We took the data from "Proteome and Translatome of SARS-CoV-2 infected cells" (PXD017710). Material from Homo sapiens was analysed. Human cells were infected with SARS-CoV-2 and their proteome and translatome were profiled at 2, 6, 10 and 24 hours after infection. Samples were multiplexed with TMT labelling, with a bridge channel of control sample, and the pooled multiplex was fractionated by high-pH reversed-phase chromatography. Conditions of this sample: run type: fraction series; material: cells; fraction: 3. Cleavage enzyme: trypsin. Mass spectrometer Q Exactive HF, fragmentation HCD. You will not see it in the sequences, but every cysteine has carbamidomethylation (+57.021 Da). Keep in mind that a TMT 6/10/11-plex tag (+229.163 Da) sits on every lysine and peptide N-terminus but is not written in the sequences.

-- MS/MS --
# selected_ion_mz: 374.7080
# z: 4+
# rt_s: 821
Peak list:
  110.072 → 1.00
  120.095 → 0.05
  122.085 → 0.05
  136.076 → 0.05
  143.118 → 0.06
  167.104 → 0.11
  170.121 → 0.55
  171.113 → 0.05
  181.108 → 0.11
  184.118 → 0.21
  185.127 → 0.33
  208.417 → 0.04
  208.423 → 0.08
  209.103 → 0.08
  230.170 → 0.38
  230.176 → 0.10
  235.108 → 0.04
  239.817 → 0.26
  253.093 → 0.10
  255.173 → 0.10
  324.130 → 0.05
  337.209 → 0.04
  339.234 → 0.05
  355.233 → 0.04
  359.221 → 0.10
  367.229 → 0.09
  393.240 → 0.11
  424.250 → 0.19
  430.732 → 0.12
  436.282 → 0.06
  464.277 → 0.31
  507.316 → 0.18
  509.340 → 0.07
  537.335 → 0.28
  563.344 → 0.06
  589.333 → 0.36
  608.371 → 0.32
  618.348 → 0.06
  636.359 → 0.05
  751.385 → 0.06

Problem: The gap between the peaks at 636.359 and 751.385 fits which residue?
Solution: The gap equals 115.026 and corresponds to aspartate (D), which has a residue mass of 115.027.

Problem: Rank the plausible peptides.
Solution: HGLAHDEMK - almost certain

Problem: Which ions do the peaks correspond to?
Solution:
  110.072 imm. H
  143.118 internal-GL-CO
  171.113 internal-GL
  181.108 internal-AH-CO
  184.118 b1²⁺
  185.127 internal-LA
  209.103 internal-AH
  230.170 intact tag
  253.093 internal-HD
  324.130 internal-AHD
  339.234 a1
  367.229 b1
  424.250 b2
  430.732 b6²⁺
  507.316 y2
  509.340 a3
  537.335 b3
  608.371 b4
  618.348 y3-H2O
  636.359 y3
  751.385 y4

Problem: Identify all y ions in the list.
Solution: y2, y3 and y4.